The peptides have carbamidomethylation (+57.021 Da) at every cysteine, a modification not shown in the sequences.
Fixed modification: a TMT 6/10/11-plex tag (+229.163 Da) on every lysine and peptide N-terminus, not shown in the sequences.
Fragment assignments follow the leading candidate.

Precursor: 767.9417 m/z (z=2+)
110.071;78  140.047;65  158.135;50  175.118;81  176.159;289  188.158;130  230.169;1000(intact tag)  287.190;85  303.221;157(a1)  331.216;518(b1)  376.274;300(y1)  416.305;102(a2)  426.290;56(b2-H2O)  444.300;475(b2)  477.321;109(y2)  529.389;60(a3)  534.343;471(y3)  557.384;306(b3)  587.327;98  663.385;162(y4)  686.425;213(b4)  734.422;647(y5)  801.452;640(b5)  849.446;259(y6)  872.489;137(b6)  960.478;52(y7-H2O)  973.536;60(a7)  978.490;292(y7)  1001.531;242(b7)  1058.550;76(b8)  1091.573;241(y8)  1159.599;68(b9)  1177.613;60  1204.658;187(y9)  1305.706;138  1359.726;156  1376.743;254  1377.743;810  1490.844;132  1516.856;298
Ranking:
1) TLLEDAEGTK (99%)
Modified residues: only the fixed ones; Formula: C61[13C]8H117N13[15N]2O23; Calculated monoisotopic mass: 1533.8656 Da; Error: +2.1 ppm; Intensity explained: 71%; Backbone bonds with an ion: 9 of 9; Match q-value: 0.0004; From protein: Calsequestrin (NEMVEDRAFT_v1g219307, A7SY15); Organism: Nematostella vectensis; Order not shown by the fragments: none

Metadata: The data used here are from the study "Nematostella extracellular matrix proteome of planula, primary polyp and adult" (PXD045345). The analysed material came from Nematostella vectensis. Enzyme: trypsin. Spectrometer: Q Exactive.